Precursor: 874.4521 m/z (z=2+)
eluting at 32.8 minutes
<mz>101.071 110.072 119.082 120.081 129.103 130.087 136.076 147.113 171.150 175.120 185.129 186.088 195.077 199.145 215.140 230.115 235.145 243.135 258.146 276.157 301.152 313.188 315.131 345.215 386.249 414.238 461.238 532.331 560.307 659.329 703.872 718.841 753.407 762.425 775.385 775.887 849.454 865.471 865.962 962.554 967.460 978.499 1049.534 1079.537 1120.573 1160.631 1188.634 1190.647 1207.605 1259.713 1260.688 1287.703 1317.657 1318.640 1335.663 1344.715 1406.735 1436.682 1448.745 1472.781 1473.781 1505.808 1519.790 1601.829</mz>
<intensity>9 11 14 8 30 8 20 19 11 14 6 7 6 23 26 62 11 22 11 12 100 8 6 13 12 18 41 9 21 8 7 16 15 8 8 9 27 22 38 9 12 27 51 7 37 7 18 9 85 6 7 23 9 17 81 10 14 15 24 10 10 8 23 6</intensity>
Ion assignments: 120.081 imm F, 129.103 y1-H2O, 130.087 y1-NH3, 147.113 y1, 171.150 a2, 199.145 b2, 718.841 y14++, 775.385 y15++, 775.887 y15++ M+1, 967.460 y9, 1436.682 y14
Match: VVLPDGTVFEATGPSMK (90%)
Formula: C78H126N18O25S | Bond coverage: 4 of 16 | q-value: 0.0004 | Protein match: Ribonuclease 3 (rnc, Q72C44) | Location: 221-237 | Measured neutral mass: 1746.890 Da | Order taken from the database: P4-V8, F9-M16
Likely interfering peptide: EIVSELDRFVVGQEK, charge 2, m/z 874.47; its peaks: 243.135 b2, 276.157 y2, 461.238 y4, 560.307 y5, 1188.634 b10, 1287.703 b11, 1344.715 b12, 1406.735 y12, 1472.781 b13, 1505.808 y13, 1601.829 b14

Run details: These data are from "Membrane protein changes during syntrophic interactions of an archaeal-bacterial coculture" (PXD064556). Species listed for the study: Nitratidesulfovibrio vulgaris str. Hildenborough and Methanococcus maripaludis S2. Experimental condition: material: whole cells; medium: CCMA medium, anaerobic, 37 °C; time: stationary phase. Proteins were subjected to digestion with trypsin. Instrument used: Orbitrap Exploris 480. Fragmentation used: HCD.